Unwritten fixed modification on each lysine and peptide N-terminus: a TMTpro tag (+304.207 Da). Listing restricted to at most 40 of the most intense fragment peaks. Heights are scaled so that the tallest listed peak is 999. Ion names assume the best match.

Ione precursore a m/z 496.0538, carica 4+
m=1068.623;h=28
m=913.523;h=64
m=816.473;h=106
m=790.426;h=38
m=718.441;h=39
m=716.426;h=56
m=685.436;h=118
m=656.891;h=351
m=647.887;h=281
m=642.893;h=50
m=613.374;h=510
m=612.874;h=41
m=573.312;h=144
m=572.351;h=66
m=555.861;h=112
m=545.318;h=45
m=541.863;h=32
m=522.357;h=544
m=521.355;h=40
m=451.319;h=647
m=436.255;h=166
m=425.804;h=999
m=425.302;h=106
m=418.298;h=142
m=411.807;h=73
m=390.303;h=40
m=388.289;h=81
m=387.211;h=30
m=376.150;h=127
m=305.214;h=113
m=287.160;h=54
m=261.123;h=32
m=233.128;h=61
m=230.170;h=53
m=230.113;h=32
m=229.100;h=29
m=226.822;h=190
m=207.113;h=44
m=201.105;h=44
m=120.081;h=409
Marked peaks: 451.319 [y1 +K], 522.357 [y2 +A], 418.298 [b1 +I], 425.804 [b2++ +K], 555.861 [b4++ +PY], 613.374 [b5++ +D], 656.891 [b6++ +S], 647.887 [b6-H2O++], 390.303 [a1], 233.128 [int(PY-CO)], 261.123 [int(PY)], 376.150 [int(PYD)], 120.081 [immonium F], 305.214 [tag ion]
Match: IKPYDSFAK
Confidence: very high, 99%
Mods: only the fixed ones | Error: -0.2 ppm | Share of listed intensity explained: 71% | Bond coverage: 7 of 8 | Protein's organism: Bdellovibrio bacteriovorus | Stretches of unproven order: P3-Y4
Apparently also in the isolation window: MHPMLNIAVR (3+), giving 572.351 [y5], 573.312 [b2], 685.436 [y6], 816.473 [y7], 913.523 [y8]

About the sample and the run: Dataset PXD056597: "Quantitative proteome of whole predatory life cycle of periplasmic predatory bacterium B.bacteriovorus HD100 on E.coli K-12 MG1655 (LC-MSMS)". Source species: Bdellovibrio bacteriovorus HD100. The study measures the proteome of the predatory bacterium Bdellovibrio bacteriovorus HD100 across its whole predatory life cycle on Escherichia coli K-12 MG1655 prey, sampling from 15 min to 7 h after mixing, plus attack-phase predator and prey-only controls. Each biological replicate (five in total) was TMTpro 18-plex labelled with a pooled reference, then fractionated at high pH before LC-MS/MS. Recorded for this sample: strain: HD100 and K-12 MG1655; material: cell pellet; genotype: wild type; medium: Ca/HEPES buffer. The proteins had been digested by trypsin. MS/MS acquired on Orbitrap Fusion Lumos.